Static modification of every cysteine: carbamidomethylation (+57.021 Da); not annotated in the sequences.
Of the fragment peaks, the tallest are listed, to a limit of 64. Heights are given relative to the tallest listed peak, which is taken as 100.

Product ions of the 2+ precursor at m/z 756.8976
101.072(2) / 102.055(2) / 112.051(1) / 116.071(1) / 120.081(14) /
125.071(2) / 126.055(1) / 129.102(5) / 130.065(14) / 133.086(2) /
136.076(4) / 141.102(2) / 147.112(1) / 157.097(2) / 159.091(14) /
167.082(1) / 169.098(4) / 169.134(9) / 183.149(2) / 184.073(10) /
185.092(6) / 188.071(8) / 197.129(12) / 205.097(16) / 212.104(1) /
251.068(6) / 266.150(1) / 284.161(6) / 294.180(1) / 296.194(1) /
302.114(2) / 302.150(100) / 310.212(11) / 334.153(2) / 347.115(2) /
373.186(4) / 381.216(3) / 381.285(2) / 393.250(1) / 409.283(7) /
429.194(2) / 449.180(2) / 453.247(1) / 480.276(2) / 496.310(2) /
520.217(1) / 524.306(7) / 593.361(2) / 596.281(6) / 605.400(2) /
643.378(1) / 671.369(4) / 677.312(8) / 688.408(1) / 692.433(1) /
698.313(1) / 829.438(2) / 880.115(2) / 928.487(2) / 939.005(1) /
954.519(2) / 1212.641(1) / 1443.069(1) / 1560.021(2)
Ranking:
* SPVPVLVDFWAPW: 99%
Formula: C77H105N15O17
Calculated mass: 1511.7813 Da
Explained intensity: 70%
Cleavages seen: 10 of 12
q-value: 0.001
Protein: Thioredoxin domain-containing protein (D9Q98_004312, A0A9D4TS18)
Protein's organism: Chlorella vulgaris
Observed mass: 1511.781 Da
Cleavage: one end was not made by the enzyme
Order not fixed by the main ion series: S1-P2, D8-F9
Peaks accounted for:
immonium F 120.08
int. AP-CO 141.10
a2+ 157.10
immonium W 159.09
b2-H2O+ 167.08
int. AP 169.10
int. PV-CO 169.13
b2+ 185.09
int. PV 197.13
y1+ 205.10
b3-H2O+ 266.15
b3+ 284.16
int. PVP 294.18
int. VPV 296.19
y2+ 302.15
int. PVL 310.21
int. FW 334.15
y3+ 373.19
b4+ 381.22
int. PVPV 393.25
int. VPVL 409.28
int. DFW 449.18
b5+ 480.28
int. DFWA 520.22
int. PVLVD 524.31
b6+ 593.36
int. PVPVLV 605.40
b7+ 692.43
b9+ 954.52

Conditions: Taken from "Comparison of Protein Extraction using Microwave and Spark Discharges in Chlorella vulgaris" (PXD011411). Biological source: Chlorella vulgaris. Recorded for this sample: material: whole cells; treatment: spark discharge; extract: pellet; time: directly processed. Protease: trypsin. Measured on Q Exactive (HCD).